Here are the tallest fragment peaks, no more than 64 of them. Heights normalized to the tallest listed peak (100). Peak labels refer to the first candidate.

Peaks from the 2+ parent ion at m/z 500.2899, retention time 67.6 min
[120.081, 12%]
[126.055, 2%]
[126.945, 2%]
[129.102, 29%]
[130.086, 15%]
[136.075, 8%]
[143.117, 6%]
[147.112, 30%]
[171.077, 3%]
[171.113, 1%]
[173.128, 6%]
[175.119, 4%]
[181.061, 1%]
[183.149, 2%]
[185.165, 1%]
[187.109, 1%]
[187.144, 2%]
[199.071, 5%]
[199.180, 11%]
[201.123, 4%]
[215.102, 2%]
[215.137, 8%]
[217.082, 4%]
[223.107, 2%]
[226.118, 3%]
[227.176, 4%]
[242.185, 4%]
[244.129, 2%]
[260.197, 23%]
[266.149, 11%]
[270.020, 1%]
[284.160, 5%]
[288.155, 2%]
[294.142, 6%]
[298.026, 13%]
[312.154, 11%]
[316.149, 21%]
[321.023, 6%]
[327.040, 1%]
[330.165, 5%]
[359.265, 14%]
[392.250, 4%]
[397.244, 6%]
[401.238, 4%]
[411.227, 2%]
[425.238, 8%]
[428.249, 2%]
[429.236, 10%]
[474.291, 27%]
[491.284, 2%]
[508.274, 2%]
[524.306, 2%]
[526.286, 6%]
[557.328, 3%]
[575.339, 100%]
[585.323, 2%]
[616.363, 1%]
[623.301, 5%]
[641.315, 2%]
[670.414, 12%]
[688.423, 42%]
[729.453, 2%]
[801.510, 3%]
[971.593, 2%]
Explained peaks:
y1-H2O	129.102
y1-NH3	130.086
y1	147.112
a2	171.077
SL-CO internal	173.128
b2-H2O	181.061
DV-CO internal	187.109
LT-CO internal	187.144
b2	199.071
LL-CO internal	199.180
SL internal	201.123
DV internal	215.102
LT internal	215.137
TD internal	217.082
LL internal	227.176
y2-H2O	242.185
y2	260.197
a3	284.160
b3-H2O	294.142
b3	312.154
TDV internal	316.149
LTD internal	330.165
y3	359.265
y7-H2O(2+)	392.250
a4	397.244
b4	425.238
LTDV internal	429.236
y4	474.291
precursor-H2O(2+)	491.284
b5-H2O	508.274
b5	526.286
y5-H2O	557.328
y5	575.339
b6-H2O	623.301
b6	641.315
y6-H2O	670.414
y6	688.423
y7	801.510
Top candidate: (pyro)-QSLLTDVLK
Conf.: very strong, 99%
Next best: n/a
Modifications: cyclisation to pyroglutamate on the N-terminus; Share of listed intensity explained: 82%; Organism: Stylophora pistillata; Neutral mass: 998.565 Da

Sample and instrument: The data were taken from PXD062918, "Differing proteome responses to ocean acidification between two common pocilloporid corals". The biological source of the sample is Stylophora pistillata. Recorded for this sample: material: whole body tissue; treatment: seawater pCO2 ~940 ppm; time: 62 days; medium: seawater at 28 C; method: Q Exactive HF, label-free. Digest: trypsin. Fragmentation | HCD.